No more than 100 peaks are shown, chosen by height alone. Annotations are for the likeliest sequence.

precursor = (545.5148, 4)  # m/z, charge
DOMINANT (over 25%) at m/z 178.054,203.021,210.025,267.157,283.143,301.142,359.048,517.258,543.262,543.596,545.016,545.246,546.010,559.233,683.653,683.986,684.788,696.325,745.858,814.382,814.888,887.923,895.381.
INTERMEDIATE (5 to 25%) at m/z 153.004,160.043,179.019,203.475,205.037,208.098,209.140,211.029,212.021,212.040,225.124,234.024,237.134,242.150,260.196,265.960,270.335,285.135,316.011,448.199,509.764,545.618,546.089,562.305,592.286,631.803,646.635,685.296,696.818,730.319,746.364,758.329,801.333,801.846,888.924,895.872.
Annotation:
260.196,y2 +IK
562.305,y5 +NMG
509.764,y8 2+ +RNW
631.803,y10 2+ +ED
696.325,y11 2+ +E
745.858,y12 2+ +V
814.382,y13 2+ +H
543.262,y13 3+
887.923,y14 2+ +F
592.286,y14 3+
646.635,y15 3+ +Y
242.150,b2 +LQ
225.124,b2-NH3
448.199,int YFH
543.596,y13 3+ 13C
746.364,y12 2+ 13C
814.888,y13 2+ 13C
What it could be:
1. LQYFHVEEDRNWNMGIK - 99%
Modified residues: none
Molecular formula: C98H143N27O28S
Monoisotopic mass: 2178.0317 Da
Error: -0.7 ppm
Matched intensity: 28%
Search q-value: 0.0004
Protein match: Phospholipase D alpha 1 (PLDALPHA1, Q38882)
Location: 146-162
Protein's organism: Arabidopsis thaliana
Precursor neutral mass: 2178.030 Da
Residues the ladder does not order: L1-Q2, E8-D9, R10-W12, N13-G15, I16-K17

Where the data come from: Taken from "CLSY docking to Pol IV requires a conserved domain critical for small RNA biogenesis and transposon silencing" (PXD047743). The sample analysed here came from Arabidopsis thaliana. Experimental condition: material: flowers, immunoprecipitated. The peptides come from proteins digested with trypsin. The instrument in this experiment was Q Exactive.